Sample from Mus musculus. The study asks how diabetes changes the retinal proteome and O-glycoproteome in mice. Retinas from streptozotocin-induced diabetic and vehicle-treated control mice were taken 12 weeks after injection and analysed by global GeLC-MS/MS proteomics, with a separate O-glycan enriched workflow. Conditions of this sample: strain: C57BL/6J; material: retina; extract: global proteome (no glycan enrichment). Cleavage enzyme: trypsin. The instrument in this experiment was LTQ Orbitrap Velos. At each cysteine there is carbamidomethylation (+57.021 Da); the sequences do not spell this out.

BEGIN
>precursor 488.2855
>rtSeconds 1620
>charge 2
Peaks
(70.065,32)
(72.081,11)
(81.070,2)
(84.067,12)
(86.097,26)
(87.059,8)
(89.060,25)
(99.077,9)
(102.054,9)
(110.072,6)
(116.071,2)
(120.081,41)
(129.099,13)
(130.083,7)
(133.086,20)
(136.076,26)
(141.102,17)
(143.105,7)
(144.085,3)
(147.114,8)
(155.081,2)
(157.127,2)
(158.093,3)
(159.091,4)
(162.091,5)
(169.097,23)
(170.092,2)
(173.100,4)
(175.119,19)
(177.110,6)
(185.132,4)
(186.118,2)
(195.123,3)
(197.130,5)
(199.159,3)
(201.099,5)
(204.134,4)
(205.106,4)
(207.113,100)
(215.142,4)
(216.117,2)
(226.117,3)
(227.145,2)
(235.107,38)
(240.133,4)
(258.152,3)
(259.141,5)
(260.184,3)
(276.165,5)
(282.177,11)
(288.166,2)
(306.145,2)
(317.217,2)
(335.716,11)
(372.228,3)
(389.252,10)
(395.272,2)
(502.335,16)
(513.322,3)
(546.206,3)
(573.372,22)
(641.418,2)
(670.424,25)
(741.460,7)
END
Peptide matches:
1. SFAPAILTR | confident, 99%
Mods: none; Formula: C45H74N12O12; Theoretical neutral mass: 974.5549 Da; Precursor error: +1.6 ppm; Intensity explained: 61%; Bonds covered: 7 of 8; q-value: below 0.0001; Precursor neutral mass: 974.556 Da; Stretches of unproven order: S1-F2
What each peak is: P immonium (70.07) | L/I immonium (86.10) | F immonium (120.08) | int AP-CO (141.10) | y1-NH3 (158.09) | int AP (169.10) | y1 (175.12) | a2 (207.11) | b2 (235.11) | int APA (240.13) | y2-NH3 (259.14) | y2 (276.17) | b3 (306.15) | y6++ (335.72) | y3-NH3 (372.23) | y3 (389.25) | y4 (502.34) | y5 (573.37) | y6 (670.42) | y7 (741.46)